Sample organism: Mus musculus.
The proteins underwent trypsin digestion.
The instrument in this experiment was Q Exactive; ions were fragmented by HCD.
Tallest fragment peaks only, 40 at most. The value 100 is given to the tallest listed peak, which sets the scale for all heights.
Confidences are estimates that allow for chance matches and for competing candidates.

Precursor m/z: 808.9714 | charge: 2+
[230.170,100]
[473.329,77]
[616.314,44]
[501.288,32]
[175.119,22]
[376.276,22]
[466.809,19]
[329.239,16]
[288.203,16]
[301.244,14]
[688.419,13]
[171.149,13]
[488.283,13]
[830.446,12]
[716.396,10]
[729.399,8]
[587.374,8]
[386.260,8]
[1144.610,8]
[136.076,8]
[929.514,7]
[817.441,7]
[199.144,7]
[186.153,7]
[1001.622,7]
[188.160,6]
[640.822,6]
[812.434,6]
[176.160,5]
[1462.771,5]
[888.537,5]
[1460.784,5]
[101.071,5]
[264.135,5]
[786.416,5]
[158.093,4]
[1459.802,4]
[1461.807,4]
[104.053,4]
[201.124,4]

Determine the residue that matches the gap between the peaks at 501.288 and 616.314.
The distance between the peaks is 115.026, which fits the residue mass of aspartate (D), 115.027.

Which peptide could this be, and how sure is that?
[TMT6plex]-VGDDLTVTNPK[TMT6plex] - 99%

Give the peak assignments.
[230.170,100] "whole tag"
[473.329,77] "y2+"
[616.314,44] "b4+"
[501.288,32] "b3+"
[175.119,22] "none"
[376.276,22] "y1+"
[466.809,19] "none"
[329.239,16] "b1+"
[288.203,16] "none"
[301.244,14] "a1+"
[688.419,13] "y4+"
[171.149,13] "none"
[488.283,13] "none"
[830.446,12] "b6+"
[716.396,10] "none"
[729.399,8] "b5+"
[587.374,8] "y3+"
[386.260,8] "b2+"
[1144.610,8] "b9+"
[136.076,8] "none"
[929.514,7] "b7+"
[817.441,7] "none"
[199.144,7] "none"
[186.153,7] "none"
[1001.622,7] "y7+"
[188.160,6] "none"
[640.822,6] "none"
[812.434,6] "b6-H2O+"
[176.160,5] "none"
[1462.771,5] "none"
[888.537,5] "y6+"
[1460.784,5] "none"
[101.071,5] "none"
[264.135,5] "none"
[786.416,5] "none"
[158.093,4] "none"
[1459.802,4] "none"
[1461.807,4] "none"
[104.053,4] "none"
[201.124,4] "int TV"

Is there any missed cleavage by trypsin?
Count: 0.

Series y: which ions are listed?
y1, y2, y3, y4, y6 and y7.

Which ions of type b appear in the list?
b1, b2, b3, b4, b5, b6, b7 and b9.

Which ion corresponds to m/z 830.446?
mz=830.446; ion=b6+; description=the first 6 residues (VGDDLT), charge 1+